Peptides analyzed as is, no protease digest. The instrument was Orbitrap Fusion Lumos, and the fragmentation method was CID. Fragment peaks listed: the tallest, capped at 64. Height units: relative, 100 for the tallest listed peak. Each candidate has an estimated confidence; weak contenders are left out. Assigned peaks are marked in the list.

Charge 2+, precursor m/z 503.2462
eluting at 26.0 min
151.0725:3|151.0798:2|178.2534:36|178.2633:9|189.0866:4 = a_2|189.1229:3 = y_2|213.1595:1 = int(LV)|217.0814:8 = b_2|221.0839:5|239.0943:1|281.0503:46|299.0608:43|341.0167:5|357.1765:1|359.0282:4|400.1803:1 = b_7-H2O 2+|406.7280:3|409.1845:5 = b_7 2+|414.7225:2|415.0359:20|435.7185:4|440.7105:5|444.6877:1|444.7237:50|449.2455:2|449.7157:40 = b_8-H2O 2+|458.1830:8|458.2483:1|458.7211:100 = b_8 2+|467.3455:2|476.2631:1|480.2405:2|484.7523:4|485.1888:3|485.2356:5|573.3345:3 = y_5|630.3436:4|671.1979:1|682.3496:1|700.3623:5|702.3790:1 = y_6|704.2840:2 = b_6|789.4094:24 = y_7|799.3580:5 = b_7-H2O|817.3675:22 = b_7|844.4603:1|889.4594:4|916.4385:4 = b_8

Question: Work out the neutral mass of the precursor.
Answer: (m/z − 1.00728) × 2 = 1004.478 Da.

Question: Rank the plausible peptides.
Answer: SESEDRLVA (very high)

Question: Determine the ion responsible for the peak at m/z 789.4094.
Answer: m/z 789.4094 represents y_7, namely the last 7 residues (SEDRLVA), charge 1+.